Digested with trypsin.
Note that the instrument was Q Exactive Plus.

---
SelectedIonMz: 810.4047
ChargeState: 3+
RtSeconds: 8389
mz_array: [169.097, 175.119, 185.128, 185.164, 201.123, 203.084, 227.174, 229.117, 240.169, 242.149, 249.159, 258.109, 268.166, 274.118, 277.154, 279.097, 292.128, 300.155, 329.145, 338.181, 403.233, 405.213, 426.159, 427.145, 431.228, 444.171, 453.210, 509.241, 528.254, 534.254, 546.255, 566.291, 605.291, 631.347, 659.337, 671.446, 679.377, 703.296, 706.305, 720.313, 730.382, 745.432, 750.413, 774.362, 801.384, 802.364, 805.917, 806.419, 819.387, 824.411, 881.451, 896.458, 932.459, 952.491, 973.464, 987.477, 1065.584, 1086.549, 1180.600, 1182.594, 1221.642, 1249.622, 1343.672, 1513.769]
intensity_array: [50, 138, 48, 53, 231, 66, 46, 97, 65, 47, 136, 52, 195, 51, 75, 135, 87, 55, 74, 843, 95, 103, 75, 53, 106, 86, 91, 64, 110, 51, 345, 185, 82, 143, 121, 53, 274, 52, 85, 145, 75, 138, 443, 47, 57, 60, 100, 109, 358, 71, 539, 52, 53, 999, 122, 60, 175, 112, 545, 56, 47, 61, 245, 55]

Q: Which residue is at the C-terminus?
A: Residue: arginine (R).

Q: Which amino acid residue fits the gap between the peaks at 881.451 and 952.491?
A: Spacing 71.040 -> alanine (A), residue mass 71.037.

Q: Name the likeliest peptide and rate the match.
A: LYQEADVPGLYN(+0.98)LAMAIIDYR (confidence 0.99)

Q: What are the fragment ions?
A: y1+ 175.12 | internal LA 185.13 | internal N(+0.98)L-CO 201.12 | internal AM 203.08 | internal II 227.17 | internal N(+0.98)L 229.12 | a2+ 249.16 | internal QE 258.11 | internal PGL 268.17 | b2+ 277.15 | internal YN(+0.98) 279.10 | internal YQ 292.13 | internal N(+0.98)LA 300.16 | internal QEA 329.15 | y2+ 338.18 | b3+ 405.21 | internal PGLY 431.23 | internal QEAD 444.17 | y3+ 453.21 | b4+ 534.25 | internal PGLYN(+0.98) 546.26 | y4+ 566.29 | b5+ 605.29 | internal PGLYN(+0.98)L 659.34 | y5+ 679.38 | b6-NH3+ 703.30 | b6+ 720.31 | y6+ 750.41 | b7-H2O+ 801.38 | b7-NH3+ 802.36 | y14++ 805.92 | y14++ 13C 806.42 | b7+ 819.39 | y7+ 881.45 | y8+ 952.49 | b9+ 973.46 | y9+ 1065.58 | b10+ 1086.55 | y10+ 1180.60 | b11+ 1249.62 | y11+ 1343.67 | y13+ 1513.77

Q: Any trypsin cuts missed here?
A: No.

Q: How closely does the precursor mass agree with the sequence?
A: The calculated m/z equals 810.4068; accordingly, the error equals -2.5 ppm.

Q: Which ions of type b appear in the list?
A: b2, b3, b4, b5, b6, b7, b9, b10 and b11.